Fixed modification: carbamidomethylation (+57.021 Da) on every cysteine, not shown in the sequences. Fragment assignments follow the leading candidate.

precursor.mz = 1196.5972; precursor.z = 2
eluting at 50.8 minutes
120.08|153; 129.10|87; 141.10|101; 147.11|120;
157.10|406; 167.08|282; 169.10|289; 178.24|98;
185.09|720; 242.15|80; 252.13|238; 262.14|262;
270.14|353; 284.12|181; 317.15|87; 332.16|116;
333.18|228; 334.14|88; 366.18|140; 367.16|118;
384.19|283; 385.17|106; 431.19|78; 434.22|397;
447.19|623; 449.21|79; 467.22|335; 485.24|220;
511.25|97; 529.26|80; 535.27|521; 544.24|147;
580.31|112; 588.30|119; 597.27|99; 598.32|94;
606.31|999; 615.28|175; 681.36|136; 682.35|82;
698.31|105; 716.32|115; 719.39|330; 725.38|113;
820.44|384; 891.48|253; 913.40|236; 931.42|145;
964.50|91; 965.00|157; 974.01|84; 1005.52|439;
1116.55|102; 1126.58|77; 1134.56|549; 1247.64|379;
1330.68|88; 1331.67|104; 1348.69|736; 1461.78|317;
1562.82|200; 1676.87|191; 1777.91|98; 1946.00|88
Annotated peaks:
  147.11 y1
  262.14 y2
  333.18 y3
  434.22 y4
  535.27 y5
  606.31 y6
  719.39 y7
  820.44 y8
  891.48 y9
  1005.52 y10
  1134.56 y11
  1247.64 y12
  1348.69 y13
  1461.78 y14
  1562.82 y15
  1676.87 y16
  1777.91 y17
  1946.00 y19
  185.09 b2
  332.16 b3
  447.19 b4
  544.24 b5
  615.28 b6
  716.32 b7
  931.42 b9
  129.10 y1-H2O
  588.30 y6-H2O
  1116.55 y11-H2O
  1330.68 y13-H2O
  1331.67 y13-NH3
  964.50 y19-H2O++
  965.00 y19-NH3++
  167.08 b2-H2O
  597.27 b6-H2O
  698.31 b7-H2O
  913.40 b9-H2O
  157.10 a2
  141.10 internal PA-CO
  169.10 internal PA
  252.13 internal PAT-H2O
  270.14 internal PAT
  284.12 internal DPA
  317.15 internal TNT
  334.14 internal AFD
  384.19 internal PATN
  385.17 internal DPAT
  431.19 internal AFDP
  485.24 internal PATNT
  598.32 internal PATNTL
  120.08 immonium F
Suggested sequence: (ac)-AAFDPATNTLTLENATIATTADK, strong, 85%
Modified residues: acetylation on the N-terminus | Molecular formula: C103H166N26O39 | Mass error: -0.3 ppm | Order not fixed by the main ion series: A1-A2

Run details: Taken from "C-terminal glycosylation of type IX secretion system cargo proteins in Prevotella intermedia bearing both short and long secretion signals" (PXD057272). The analysed material came from Prevotella intermedia ATCC 25611 = DSM 20706. Anaerobic culture 24 h; membrane, vesicle and culture fluid fractions; partial TFMS deglycosylation; SDS-PAGE into 12 gel segments, in-gel trypsin digestion; nanoLC-MS/MS on Orbitrap Fusion Lumos with FAIMS (-25/-45 V), HCD and targeted CID. Conditions of this sample: strain: ATCC 25611; medium: brain-heart infusion and tryptic soy broth with hemin, vitamin K and cysteine; time: 24 h growth. Digest: trypsin. Instrument used: Orbitrap Fusion Lumos.